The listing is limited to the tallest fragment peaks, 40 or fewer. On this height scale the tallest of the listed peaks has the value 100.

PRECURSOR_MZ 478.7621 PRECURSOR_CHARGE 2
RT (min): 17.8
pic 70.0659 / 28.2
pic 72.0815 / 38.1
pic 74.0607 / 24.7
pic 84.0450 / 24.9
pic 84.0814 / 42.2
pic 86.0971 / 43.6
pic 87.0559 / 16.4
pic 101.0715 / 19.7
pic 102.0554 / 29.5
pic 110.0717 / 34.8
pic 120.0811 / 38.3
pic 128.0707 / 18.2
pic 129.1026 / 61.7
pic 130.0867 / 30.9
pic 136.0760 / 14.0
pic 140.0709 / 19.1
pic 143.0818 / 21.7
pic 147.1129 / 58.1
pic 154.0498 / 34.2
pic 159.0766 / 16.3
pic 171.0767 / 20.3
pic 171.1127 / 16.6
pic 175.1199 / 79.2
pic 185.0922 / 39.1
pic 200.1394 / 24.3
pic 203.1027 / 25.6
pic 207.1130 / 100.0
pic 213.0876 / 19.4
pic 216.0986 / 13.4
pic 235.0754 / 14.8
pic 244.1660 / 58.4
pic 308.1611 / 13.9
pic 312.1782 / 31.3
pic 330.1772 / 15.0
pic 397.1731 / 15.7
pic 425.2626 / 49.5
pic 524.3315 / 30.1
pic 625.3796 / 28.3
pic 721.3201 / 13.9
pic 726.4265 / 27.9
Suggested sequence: ETTTVIHR
Certainty: 99%
Organism: Caenorhabditis elegans
Order not fixed by the main ion series: E1-T2
Peak identities:
pic 70.0659 / 28.2 (none)
pic 72.0815 / 38.1 (imm V)
pic 74.0607 / 24.7 (imm T)
pic 84.0450 / 24.9 (imm E-H2O)
pic 84.0814 / 42.2 (none)
pic 86.0971 / 43.6 (imm L/I)
pic 87.0559 / 16.4 (none)
pic 101.0715 / 19.7 (none)
pic 102.0554 / 29.5 (a1)
pic 110.0717 / 34.8 (imm H)
pic 120.0811 / 38.3 (none)
pic 128.0707 / 18.2 (none)
pic 129.1026 / 61.7 (none)
pic 130.0867 / 30.9 (none)
pic 136.0760 / 14.0 (none)
pic 140.0709 / 19.1 (none)
pic 143.0818 / 21.7 (none)
pic 147.1129 / 58.1 (none)
pic 154.0498 / 34.2 (none)
pic 159.0766 / 16.3 (none)
pic 171.0767 / 20.3 (none)
pic 171.1127 / 16.6 (none)
pic 175.1199 / 79.2 (y1)
pic 185.0922 / 39.1 (none)
pic 200.1394 / 24.3 (none)
pic 203.1027 / 25.6 (a2)
pic 207.1130 / 100.0 (none)
pic 213.0876 / 19.4 (b2-H2O)
pic 216.0986 / 13.4 (none)
pic 235.0754 / 14.8 (none)
pic 244.1660 / 58.4 (none)
pic 308.1611 / 13.9 (none)
pic 312.1782 / 31.3 (y2)
pic 330.1772 / 15.0 (none)
pic 397.1731 / 15.7 (none)
pic 425.2626 / 49.5 (y3)
pic 524.3315 / 30.1 (y4)
pic 625.3796 / 28.3 (y5)
pic 721.3201 / 13.9 (none)
pic 726.4265 / 27.9 (y6)

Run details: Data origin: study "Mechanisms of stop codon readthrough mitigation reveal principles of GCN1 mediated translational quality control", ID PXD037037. Species in the dataset: Caenorhabditis elegans and Homo sapiens. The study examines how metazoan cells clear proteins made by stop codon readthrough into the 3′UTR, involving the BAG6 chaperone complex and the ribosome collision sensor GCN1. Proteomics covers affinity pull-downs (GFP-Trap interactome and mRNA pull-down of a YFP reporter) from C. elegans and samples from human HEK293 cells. The proteins underwent trypsin digestion. Tandem mass spectra were obtained on Q Exactive HF by means of HCD fragmentation.